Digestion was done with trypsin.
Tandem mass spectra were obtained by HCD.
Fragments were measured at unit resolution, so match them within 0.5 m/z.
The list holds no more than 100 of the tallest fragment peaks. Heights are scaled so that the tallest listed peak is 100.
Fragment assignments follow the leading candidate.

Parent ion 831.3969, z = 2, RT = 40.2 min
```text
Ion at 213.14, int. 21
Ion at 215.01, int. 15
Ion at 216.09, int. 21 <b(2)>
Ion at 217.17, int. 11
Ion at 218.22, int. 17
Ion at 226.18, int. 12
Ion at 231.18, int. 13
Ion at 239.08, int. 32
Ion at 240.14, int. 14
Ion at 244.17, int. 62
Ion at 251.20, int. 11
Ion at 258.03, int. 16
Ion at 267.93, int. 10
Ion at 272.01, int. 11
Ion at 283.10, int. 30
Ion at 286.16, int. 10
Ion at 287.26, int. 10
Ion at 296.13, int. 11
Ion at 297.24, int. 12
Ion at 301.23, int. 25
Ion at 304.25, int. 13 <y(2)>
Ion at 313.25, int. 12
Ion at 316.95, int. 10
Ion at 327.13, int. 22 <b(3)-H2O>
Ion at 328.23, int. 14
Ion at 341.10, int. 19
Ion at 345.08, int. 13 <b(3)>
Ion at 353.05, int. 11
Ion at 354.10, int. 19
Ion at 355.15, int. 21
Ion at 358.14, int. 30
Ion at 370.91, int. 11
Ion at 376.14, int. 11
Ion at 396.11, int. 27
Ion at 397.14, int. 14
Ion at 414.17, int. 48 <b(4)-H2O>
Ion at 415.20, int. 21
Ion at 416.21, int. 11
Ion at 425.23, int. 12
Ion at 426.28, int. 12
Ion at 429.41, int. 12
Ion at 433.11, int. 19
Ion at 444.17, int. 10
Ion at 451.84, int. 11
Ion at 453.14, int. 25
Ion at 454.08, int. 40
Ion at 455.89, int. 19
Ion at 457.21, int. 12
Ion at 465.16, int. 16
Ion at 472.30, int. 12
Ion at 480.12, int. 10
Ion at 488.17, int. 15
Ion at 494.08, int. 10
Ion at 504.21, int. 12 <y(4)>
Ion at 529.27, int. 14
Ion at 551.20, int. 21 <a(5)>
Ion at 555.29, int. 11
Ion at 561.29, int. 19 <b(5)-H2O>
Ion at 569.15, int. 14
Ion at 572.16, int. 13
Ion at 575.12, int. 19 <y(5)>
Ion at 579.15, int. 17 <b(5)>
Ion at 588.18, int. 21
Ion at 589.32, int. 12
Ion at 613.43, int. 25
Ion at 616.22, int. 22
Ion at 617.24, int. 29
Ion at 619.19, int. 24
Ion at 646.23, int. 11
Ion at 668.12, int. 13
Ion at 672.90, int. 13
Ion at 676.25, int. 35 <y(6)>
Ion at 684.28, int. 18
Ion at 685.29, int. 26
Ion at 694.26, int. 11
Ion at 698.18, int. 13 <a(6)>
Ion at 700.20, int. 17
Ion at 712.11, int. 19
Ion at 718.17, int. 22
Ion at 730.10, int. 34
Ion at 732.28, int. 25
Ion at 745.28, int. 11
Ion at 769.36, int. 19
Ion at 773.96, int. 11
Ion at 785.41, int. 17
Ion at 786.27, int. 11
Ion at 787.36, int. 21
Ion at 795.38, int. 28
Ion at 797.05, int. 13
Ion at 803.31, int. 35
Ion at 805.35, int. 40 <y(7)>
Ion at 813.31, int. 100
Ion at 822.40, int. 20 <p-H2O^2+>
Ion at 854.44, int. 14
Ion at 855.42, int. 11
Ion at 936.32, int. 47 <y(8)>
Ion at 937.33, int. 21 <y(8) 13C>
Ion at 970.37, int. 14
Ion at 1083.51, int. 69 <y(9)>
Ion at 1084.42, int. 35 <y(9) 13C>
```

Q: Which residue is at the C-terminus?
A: Arginine, R.

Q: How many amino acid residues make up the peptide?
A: It contains 14 residues.

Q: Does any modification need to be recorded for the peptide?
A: No, none.

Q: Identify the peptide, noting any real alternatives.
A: KSESFFMETASLER (confidence 99%)

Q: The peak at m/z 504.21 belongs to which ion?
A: mz=504.21; ion=y(4); description=the last 4 residues (SLER), charge 1+

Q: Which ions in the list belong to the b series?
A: b2, b3 and b5.